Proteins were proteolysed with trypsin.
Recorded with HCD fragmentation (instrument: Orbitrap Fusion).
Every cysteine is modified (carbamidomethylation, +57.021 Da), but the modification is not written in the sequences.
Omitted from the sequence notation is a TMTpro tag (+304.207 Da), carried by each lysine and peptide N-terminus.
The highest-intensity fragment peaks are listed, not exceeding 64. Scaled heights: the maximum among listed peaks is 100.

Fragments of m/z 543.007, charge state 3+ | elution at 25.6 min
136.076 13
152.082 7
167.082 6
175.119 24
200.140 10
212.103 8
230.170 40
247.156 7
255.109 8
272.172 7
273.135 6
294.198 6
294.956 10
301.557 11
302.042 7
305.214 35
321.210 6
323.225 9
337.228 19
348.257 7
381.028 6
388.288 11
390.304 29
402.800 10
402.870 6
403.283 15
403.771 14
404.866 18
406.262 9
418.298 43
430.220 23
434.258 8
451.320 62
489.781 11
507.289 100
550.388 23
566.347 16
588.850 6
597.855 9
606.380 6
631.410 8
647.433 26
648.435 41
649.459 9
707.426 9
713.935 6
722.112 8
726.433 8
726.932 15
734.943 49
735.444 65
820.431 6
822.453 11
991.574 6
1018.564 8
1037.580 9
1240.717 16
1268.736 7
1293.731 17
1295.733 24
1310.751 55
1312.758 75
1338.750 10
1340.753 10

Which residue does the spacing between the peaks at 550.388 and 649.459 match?
The residue matching the gap of 99.071 is valine (V), residue mass 99.068.

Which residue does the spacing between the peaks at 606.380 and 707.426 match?
Delta = 101.046; match: threonine (T) (residue mass 101.048).

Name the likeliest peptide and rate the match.
LSTTDRVVK (0.99)

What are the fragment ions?
y1 451.32; y2 550.39; y3 649.46; y4²⁺ 403.28; b1 418.30; b3 606.38; b4 707.43; b5 822.45; b6²⁺ 489.78; b8²⁺ 588.85; a1 390.30; whole tag 305.21